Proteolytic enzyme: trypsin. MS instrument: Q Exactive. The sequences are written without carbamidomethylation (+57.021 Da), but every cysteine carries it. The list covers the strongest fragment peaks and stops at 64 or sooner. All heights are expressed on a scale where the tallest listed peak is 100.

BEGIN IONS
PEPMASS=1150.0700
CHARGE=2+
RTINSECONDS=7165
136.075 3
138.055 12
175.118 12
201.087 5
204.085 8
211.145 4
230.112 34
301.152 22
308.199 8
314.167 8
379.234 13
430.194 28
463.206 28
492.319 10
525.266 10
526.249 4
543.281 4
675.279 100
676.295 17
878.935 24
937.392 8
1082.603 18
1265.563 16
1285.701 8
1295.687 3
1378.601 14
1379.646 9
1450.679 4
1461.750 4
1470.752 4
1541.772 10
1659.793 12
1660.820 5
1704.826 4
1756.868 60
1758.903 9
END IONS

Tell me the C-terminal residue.
Arginine, i.e. R.

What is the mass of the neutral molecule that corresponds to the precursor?
It comes to 2298.125 Da, via (m/z − 1.00728) × 2.

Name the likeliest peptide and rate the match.
TQAELPPLALSQLFDPDACGR
Certainty: almost certain

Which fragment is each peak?
  175.12 y1
  463.21 y4
  675.28 y6
  937.39 y8
  1265.56 y11
  1659.79 y15
  1756.87 y16
  878.94 y16(2+)
  230.11 b2
  301.15 b3
  430.19 b4
  543.28 b5
  525.27 b5-H2O
  526.25 b5-NH3
  201.09 internal AE
  211.15 internal LP
  379.23 internal PPLA
  492.32 internal PPLAL

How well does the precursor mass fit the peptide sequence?
By calculation the m/z is 1150.0730, which means an error of -2.6 ppm.

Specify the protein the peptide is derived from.
NLR family member X1 (Nlrx1, Q5FVQ8), residues 135 to 155.